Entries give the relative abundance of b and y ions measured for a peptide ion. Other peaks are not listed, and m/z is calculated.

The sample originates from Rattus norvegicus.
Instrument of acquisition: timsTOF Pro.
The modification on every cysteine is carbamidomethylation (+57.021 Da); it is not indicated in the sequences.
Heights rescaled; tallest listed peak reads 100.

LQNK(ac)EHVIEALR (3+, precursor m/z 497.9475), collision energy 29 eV
242.1499[24%] b_2
288.2030[38%] y_2
359.2401[50%] y_3
396.7036[36%] b_6^2
419.2507[53%] y_7^2
483.7720[39%] y_8^2
488.2827[54%] y_4
568.8248[32%] y_9^2
601.3668[100%] y_5
625.8462[53%] y_10^2
655.3409[25%] b_5
689.8755[61%] y_11^2
700.4352[38%] y_6
792.3999[17%] b_6
837.4941[79%] y_7
891.4683[34%] b_7
966.5367[23%] y_8
1136.6422[13%] y_9
1204.6321[21%] b_10

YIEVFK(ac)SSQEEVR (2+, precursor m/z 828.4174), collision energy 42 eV
274.1874[42%] y_2
277.1547[53%] b_2
403.2299[37%] y_3
406.1973[59%] b_3
505.2657[57%] b_4
532.2725[35%] y_4
652.3341[37%] b_5
660.3311[22%] y_5
747.3632[72%] y_6
822.4396[22%] b_6
834.3952[100%] y_7
909.4716[20%] b_7
1004.5007[41%] y_8
1151.5691[24%] y_9
1250.6376[49%] y_10
1379.6802[38%] y_11
1382.6475[40%] b_11
1492.7642[14%] y_12

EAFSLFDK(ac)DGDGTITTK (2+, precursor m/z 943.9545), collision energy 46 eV
201.0870[42%] b_2
248.1605[61%] y_2
348.1554[100%] b_3
349.2082[92%] y_3
435.1874[94%] b_4
462.2922[27%] y_4
548.2715[46%] b_5
563.3399[19%] y_5
620.3614[65%] y_6
695.3399[32%] b_6
735.3883[29%] y_7
792.4098[67%] y_8
810.3668[35%] b_7
907.4367[100%] y_9
980.4724[28%] b_8
1077.5422[24%] y_10
1095.4993[4%] b_9
1152.5208[11%] b_10
1192.5692[53%] y_11
1267.5477[25%] b_11
1324.5692[16%] b_12
1339.6376[56%] y_12
1425.6168[20%] b_13
1452.7217[11%] y_13
1539.7537[4%] y_14
1639.7487[5%] b_15

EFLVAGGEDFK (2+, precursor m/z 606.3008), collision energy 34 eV
277.1183[74%] b_2
560.3079[20%] b_5
595.2722[63%] y_5
652.2937[49%] y_6
723.3308[100%] y_7
803.3934[49%] b_8
822.3992[88%] y_8
935.4833[70%] y_9

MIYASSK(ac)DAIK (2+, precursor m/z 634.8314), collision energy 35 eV
245.1318[24%] b_2
260.1969[33%] y_2
331.2340[34%] y_3
408.1952[42%] b_3
446.2609[50%] y_4
479.2323[34%] b_4
566.2643[29%] b_5
616.3665[24%] y_5
653.2963[20%] b_6
703.3985[23%] y_6
790.4305[50%] y_7
823.4019[19%] b_7
861.4677[61%] y_8
1009.4659[18%] b_9
1024.5310[100%] y_9
1137.6150[22%] y_10

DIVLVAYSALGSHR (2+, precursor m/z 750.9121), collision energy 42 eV
229.1183[72%] b_2
328.1867[92%] b_3
399.2099[29%] y_3
441.2708[61%] b_4
456.2314[23%] y_4
540.3392[98%] b_5
569.3154[34%] y_5
611.3763[100%] b_6
640.3525[49%] y_6
727.3846[97%] y_7
774.4396[45%] b_7
861.4716[18%] b_8
890.4479[41%] y_8
932.5088[44%] b_9
961.4850[70%] y_9
1060.5535[31%] y_10
1102.6143[35%] b_11
1173.6375[46%] y_11

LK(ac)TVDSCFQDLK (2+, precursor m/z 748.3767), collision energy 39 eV
260.1969[90%] y_2
284.1969[63%] b_2
375.2238[47%] y_3
385.2445[100%] b_3
503.2824[79%] y_4
599.3399[55%] b_5
650.3508[50%] y_5
686.3719[64%] b_6
810.3815[48%] y_6
846.4026[35%] b_7
897.4135[24%] y_7
1012.4404[47%] y_8
1111.5088[28%] y_9
1121.5295[54%] b_9
1212.5565[77%] y_10
1236.5565[10%] b_10
1382.6620[22%] y_11